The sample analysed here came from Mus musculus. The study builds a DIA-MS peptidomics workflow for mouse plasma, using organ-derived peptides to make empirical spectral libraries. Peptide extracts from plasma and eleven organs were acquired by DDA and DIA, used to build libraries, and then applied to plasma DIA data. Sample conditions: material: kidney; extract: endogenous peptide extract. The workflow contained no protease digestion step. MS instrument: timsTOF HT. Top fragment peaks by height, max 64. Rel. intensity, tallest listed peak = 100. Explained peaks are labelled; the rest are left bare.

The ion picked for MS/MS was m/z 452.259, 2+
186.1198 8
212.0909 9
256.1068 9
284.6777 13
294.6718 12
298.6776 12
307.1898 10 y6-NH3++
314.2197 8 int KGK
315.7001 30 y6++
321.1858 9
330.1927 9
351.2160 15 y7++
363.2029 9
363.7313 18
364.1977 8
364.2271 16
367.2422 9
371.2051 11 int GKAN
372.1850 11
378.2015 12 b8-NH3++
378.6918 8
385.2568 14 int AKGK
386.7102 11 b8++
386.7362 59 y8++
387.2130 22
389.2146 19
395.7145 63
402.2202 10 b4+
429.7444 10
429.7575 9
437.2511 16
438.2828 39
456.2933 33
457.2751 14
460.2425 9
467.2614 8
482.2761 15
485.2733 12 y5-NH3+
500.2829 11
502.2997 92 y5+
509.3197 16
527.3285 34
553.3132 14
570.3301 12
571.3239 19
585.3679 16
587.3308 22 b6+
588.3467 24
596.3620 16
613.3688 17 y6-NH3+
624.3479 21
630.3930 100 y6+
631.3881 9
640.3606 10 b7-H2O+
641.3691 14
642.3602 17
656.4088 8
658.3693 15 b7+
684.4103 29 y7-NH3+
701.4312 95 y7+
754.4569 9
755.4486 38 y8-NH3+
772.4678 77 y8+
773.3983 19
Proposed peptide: MAAKGKANL
How sure: firm
Intensity explained: 50%
Protein's organism: Mus musculus
Neutral mass: 902.503 Da